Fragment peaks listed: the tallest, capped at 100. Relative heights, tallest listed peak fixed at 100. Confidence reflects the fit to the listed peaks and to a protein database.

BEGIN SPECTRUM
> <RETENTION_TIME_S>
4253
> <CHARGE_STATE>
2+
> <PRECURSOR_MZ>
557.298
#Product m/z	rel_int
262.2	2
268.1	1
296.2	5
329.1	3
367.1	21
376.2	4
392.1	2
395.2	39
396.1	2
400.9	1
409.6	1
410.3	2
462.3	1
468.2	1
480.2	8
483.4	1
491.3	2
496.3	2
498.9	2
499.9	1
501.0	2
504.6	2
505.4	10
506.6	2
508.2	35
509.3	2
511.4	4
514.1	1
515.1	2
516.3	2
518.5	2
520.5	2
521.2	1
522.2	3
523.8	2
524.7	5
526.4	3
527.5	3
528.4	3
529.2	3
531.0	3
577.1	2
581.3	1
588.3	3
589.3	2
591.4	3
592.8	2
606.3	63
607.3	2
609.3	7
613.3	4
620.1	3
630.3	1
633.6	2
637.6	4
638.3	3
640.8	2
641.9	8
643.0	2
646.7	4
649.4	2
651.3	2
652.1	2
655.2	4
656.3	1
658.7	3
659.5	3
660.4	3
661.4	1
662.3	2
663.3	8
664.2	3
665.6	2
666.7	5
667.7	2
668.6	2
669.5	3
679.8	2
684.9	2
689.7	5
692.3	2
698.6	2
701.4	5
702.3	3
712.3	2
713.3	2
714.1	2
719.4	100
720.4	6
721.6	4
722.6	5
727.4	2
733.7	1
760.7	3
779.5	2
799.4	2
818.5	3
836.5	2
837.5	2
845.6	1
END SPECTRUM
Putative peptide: [Gln->pyro-Glu]-QLAVITENSR (prob. 99%)
PTMs: cyclisation to pyroglutamate on the N-terminus; Calculated mass: 1112.5826 Da; Bond coverage: 5 of 9; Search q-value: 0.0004; Taxon: Mesomycoplasma hyopneumoniae; Precursor neutral mass: 1112.581 Da
Matched peaks: 719.4 (y6+); 606.3 (y5+); 395.2 (b4+); 508.2 (b5+); 367.1 (a4+); 505.4 (y4+); 609.3 (b6+); 701.4 (y6-H2O+); 296.2 (b3+); 376.2 (y3+); 591.4 (b6-H2O+); 588.3 (y5-H2O+); 396.1 (b4+ M+1); 509.3 (b5+ M+1); 607.3 (y5+ M+1)

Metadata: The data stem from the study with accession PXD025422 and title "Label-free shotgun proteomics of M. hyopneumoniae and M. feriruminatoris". The study covers Mesomycoplasma hyopneumoniae 232 and Mycoplasma feriruminatoris. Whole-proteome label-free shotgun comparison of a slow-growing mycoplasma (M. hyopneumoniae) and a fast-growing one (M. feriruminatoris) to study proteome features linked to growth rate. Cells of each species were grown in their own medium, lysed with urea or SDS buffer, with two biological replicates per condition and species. Sample conditions: strain: 232; material: cells; medium: Hayflick medium without glucose with 0.5% sodium pyruvate; time: 48 h growth. The digest was prepared with trypsin. The spectra come from LTQ Orbitrap Velos, and fragmentation was by CID. Expect fragment mass errors of up to 0.5 m/z.